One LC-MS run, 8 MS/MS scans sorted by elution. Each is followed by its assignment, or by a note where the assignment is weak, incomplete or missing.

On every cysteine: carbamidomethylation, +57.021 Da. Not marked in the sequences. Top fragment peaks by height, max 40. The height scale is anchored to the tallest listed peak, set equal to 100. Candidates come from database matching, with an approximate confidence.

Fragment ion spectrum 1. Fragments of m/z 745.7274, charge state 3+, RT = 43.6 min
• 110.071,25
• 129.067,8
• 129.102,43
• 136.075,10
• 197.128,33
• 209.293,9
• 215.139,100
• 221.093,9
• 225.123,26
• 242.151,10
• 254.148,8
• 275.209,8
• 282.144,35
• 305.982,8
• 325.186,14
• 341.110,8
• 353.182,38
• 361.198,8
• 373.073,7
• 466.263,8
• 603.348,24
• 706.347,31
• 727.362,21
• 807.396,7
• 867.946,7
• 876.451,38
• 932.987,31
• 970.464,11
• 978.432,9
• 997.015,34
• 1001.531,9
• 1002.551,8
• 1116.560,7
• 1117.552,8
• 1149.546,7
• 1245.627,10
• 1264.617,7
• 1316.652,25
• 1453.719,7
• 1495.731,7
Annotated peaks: {"y2+": 275.21, "y6+": 603.35, "y12+": 1245.63, "y13+": 1316.65, "y14+": 1453.72, "y14++": 727.36, "y17++": 876.45, "y18++": 932.99, "y20++": 997.02, "y1-H2O+": 129.10, "y17-NH3++": 867.95, "b2-H2O+": 225.12, "b3-H2O+": 282.14, "b4-H2O+": 353.18, "b5-H2O+": 466.26, "a2+": 215.14, "int. GA": 129.07, "int. IGA": 242.15, "Imm-H": 110.07}
Best candidate: EIGAIAQVHAEN[Deamidated]GDLIAEGAKK (45%); or other (55%)

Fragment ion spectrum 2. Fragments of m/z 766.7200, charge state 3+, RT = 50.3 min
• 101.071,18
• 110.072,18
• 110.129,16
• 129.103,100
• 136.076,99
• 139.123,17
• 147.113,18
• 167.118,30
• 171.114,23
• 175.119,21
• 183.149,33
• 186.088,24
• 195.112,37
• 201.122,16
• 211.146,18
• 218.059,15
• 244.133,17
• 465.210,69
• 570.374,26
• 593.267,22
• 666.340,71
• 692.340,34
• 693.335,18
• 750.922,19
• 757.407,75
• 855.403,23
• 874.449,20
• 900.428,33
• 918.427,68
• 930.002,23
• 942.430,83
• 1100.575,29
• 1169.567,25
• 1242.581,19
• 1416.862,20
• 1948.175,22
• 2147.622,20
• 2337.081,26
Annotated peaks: {"y1+": 147.11, "y4+": 465.21, "y5+": 593.27, "y6+": 692.34, "y7+": 855.40, "y8+": 942.43, "y11+": 1169.57, "b8+": 918.43, "y1-H2O+": 129.10, "b8-H2O+": 900.43, "a2+": 201.12, "Imm-Q": 101.07, "Imm-Y": 136.08}
Best candidate: EVDRMVSTPIGGLSYVQGCTK selected as M+1 (90%)

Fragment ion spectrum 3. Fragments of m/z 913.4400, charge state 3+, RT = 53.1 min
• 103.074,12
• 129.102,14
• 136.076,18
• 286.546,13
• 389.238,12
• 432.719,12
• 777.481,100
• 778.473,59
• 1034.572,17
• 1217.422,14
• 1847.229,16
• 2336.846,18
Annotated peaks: {"y7+": 777.48, "y7++": 389.24, "y9+": 1034.57, "Imm-Y": 136.08}
Best candidate: SDDNSYDEKYLIATSEQPIAALHR selected as M+2 (30%); or SDDN[Deamidated]SYDEKYLIATSEQPIAALHR selected as M+1 (25%); or other (45%)

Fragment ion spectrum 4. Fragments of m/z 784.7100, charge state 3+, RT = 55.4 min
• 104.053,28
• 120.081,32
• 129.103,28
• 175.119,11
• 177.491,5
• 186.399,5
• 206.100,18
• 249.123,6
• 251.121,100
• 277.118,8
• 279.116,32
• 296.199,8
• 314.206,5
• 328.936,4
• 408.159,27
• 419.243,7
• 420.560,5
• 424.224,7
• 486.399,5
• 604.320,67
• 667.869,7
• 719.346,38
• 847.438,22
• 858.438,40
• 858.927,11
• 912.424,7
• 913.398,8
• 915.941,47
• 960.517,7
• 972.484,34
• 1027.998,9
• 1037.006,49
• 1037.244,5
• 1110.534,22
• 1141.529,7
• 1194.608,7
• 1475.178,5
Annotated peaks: {"y1+": 175.12, "y3+": 419.24, "y5+": 604.32, "y6+": 719.35, "y7+": 847.44, "y7++": 424.22, "y8+": 960.52, "y15++": 915.94, "y16++": 972.48, "y17++": 1037.01, "y18++": 1110.53, "b2+": 279.12, "b3+": 408.16, "y17-H2O++": 1028.00, "a2+": 251.12, "int. FE-CO": 249.12, "int. FE": 277.12, "Imm-M": 104.05, "Imm-F": 120.08}
Best candidate: MFEIDYSRDSFLKDGQPFR selected as M+1 (99%)

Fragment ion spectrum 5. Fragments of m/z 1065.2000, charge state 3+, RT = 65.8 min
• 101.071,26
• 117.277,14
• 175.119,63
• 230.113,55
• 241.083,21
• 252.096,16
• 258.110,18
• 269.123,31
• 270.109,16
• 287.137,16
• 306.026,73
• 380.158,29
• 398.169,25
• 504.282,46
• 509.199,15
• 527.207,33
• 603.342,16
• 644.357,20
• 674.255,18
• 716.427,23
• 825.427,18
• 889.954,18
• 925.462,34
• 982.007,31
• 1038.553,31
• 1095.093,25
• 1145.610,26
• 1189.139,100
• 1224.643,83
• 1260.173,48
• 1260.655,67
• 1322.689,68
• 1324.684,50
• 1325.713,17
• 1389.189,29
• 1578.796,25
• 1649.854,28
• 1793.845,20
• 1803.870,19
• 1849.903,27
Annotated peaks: {"y1+": 175.12, "y4+": 504.28, "y5+": 603.34, "y6+": 716.43, "y11+": 1322.69, "y13+": 1578.80, "y14+": 1649.85, "y14++": 825.43, "y15++": 889.95, "y16+": 1849.90, "y16++": 925.46, "y17++": 982.01, "y18++": 1038.55, "y19++": 1095.09, "y20++": 1145.61, "y21++": 1189.14, "y22++": 1224.64, "y23++": 1260.17, "y24++": 1324.68, "y25++": 1389.19, "b6+": 674.26, "b3-H2O+": 270.11, "b4-H2O+": 398.17, "b5-H2O+": 527.21, "int. TQ": 230.11, "Imm-Q": 101.07}
Best candidate: EGTQEEAASTLLLAEAQQGKEYELVLTDR selected as M+1 (99%)

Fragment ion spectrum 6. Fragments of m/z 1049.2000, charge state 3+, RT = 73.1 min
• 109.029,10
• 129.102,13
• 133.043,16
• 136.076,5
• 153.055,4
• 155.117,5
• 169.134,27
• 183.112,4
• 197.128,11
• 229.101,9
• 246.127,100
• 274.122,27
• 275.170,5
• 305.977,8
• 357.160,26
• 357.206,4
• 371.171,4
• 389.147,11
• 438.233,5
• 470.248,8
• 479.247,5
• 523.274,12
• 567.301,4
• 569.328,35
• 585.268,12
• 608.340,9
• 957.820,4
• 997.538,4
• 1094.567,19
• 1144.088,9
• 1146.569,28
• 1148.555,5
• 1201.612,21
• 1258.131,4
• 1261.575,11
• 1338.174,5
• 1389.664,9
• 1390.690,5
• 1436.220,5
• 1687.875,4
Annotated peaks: {"y2+": 275.17, "y3+": 438.23, "y5+": 608.34, "y9+": 1146.57, "y10+": 1261.58, "y11+": 1389.66, "y19++": 1094.57, "y20++": 1144.09, "y21++": 1201.61, "y22++": 1258.13, "y23++": 1338.17, "y25++": 1436.22, "y25+++": 957.82, "b2+": 274.12, "b3+": 371.17, "b4+": 470.25, "y1-H2O+": 129.10, "a1+": 133.04, "a2+": 246.13, "int. PV-CO": 169.13, "int. PV": 197.13, "int. PVC": 357.16, "int. CID": 389.15, "int. PVCID": 585.27, "Imm-Y": 136.08}
Best candidate: CLPVCIDVGTDN[Deamidated]IALLKDPFYMGLYQK selected as M+1 (90%)

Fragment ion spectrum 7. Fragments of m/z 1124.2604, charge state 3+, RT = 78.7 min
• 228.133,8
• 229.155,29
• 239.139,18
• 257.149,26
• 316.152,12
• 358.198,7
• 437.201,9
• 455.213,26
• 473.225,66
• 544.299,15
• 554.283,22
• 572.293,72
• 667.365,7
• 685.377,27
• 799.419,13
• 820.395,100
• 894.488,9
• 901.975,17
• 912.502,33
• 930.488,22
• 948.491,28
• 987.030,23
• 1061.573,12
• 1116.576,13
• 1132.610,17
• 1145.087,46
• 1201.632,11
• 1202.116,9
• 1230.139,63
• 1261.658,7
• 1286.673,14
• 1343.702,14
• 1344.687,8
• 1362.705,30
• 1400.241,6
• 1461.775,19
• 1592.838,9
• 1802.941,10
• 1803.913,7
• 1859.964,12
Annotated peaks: {"y8+": 820.40, "y9+": 948.49, "y10+": 1061.57, "y11+": 1132.61, "y12+": 1261.66, "y13+": 1362.71, "y14+": 1461.78, "y17+": 1802.94, "y17++": 901.98, "y18+": 1859.96, "y18++": 930.49, "y19++": 987.03, "y22++": 1116.58, "y23++": 1145.09, "y24++": 1201.63, "y25++": 1230.14, "y26++": 1286.67, "y27++": 1343.70, "y28++": 1400.24, "b2+": 257.15, "b3+": 358.20, "b4+": 473.23, "b5+": 572.29, "b6+": 685.38, "b7+": 799.42, "b8+": 912.50, "y13-H2O+": 1344.69, "b2-H2O+": 239.14, "b4-H2O+": 455.21, "b5-H2O+": 554.28, "b6-H2O+": 667.37, "b8-H2O+": 894.49, "a2+": 229.16, "a5+": 544.30, "int. IN": 228.13, "int. TDV": 316.15}
Best candidate: [Acetyl]-TITDVINIGIGGSDLGPLMVTEALKPYSSGGPR (90%)

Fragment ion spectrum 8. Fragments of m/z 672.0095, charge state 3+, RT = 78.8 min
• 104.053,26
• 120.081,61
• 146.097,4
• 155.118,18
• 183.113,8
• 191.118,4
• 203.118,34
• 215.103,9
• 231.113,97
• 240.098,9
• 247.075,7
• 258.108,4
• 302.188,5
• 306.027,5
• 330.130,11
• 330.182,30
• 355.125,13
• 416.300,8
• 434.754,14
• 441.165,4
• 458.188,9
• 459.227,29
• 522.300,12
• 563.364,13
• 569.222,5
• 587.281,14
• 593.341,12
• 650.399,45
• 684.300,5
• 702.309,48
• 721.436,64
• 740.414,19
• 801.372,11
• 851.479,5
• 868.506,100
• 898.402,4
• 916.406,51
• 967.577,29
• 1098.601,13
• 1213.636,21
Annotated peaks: {"y3+": 416.30, "y4+": 563.36, "y5+": 650.40, "y6+": 721.44, "y7+": 868.51, "y7++": 434.75, "y8+": 967.58, "y9+": 1098.60, "y10+": 1213.64, "b2+": 231.11, "b3+": 330.18, "b4+": 459.23, "b5+": 587.28, "b6+": 702.31, "b7+": 801.37, "b8+": 916.41, "y7-NH3+": 851.48, "b6-H2O+": 684.30, "b8-H2O+": 898.40, "a1+": 146.10, "a2+": 203.12, "a3+": 302.19, "int. DV": 215.10, "int. EQ-H2O": 240.10, "int. DM": 247.08, "int. EQ": 258.11, "int. DVD": 330.13, "int. QDVD": 458.19, "Imm-M": 104.05, "Imm-F": 120.08}
Best candidate: [Delta:H(2)C(2)]-FGVEQDVDMVFASFIRK (90%)

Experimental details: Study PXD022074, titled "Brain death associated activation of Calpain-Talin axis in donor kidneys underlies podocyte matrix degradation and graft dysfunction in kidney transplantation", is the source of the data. Sample species: Homo sapiens. Recorded for this sample: run type: fraction series; material: kidney cortex biopsy, pooled; fraction: gel slice 12. Digestion was done with trypsin. Acquisition instrument: Q Exactive HF.